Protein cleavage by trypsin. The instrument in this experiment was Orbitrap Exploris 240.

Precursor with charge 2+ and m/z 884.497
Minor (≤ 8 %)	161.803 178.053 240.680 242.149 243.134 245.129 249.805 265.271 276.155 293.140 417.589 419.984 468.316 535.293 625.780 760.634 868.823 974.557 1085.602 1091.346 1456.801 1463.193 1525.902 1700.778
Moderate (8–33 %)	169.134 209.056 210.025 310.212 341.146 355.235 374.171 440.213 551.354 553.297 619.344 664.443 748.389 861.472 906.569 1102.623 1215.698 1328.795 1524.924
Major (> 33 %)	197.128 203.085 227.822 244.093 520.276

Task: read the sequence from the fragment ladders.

The precursor at m/z 884.497, charge 2+, has a neutral mass of 1766.979 Da.

With water plus a proton (19.018) as the starting point, the y ladder from the C-terminus reads:
y2 276.155: +257.137 = a gap (could be E + K, or R + T, in either order)
y4 520.276: +244.121 = a gap (could be F + P, or L/I + M, in either order)
y5 619.344: +99.068 = V
y6 748.389: +129.045 = E
y7 861.472: +113.083 = L/I
y8 974.557: +113.085 = L/I
y9 1102.623: +128.066 = Q
y10 1215.698: +113.075 = L/I
y11 1328.795: +113.097 = L/I
Gap from the last y ion to MH+: 439.19 = a stretch that the mass alone does not identify

Reading the b ions from the N-terminus, with a proton (1.007) as the start:
b2 244.093: +243.086 = a gap (could be D + Q, or E + N, or G + W, in either order)
b3 341.146: +97.053 = P
b4 440.213: +99.067 = V
b5 553.297: +113.084 = L/I

That gives <gap 243.086>PVLLQLLEV<gap 244.121><gap 257.137>; these steps do not settle the rest. Any L could be I.

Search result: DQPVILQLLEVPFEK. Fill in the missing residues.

243.086 Da is DQ, whose residues add up to 243.086.
244.121 Da is PF, whose residues add up to 244.121.
257.137 Da is EK, whose residues add up to 257.138.
The whole peptide comes to 1766.982 Da, against 1766.979 measured.

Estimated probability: 0.99
Fragment assignments:
- 276.155: y2
- 520.276: y4
- 619.344: y5
- 748.389: y6
- 861.472: y7
- 974.557: y8
- 1102.623: y9
- 1215.698: y10
- 1328.795: y11
- 244.093: b2
- 341.146: b3
- 440.213: b4
- 553.297: b5
- 535.293: b5-18
- 169.134: int. PV-28
- 197.128: int. PV
- 242.149: int. LQ
- 243.134: int. LE
- 245.129: int. PF
- 310.212: int. PVI
- 355.235: int. ILQ
- 374.171: int. PFE
- 468.316: int. ILQL
- 551.354: int. PVILQ
- 664.443: int. PVILQL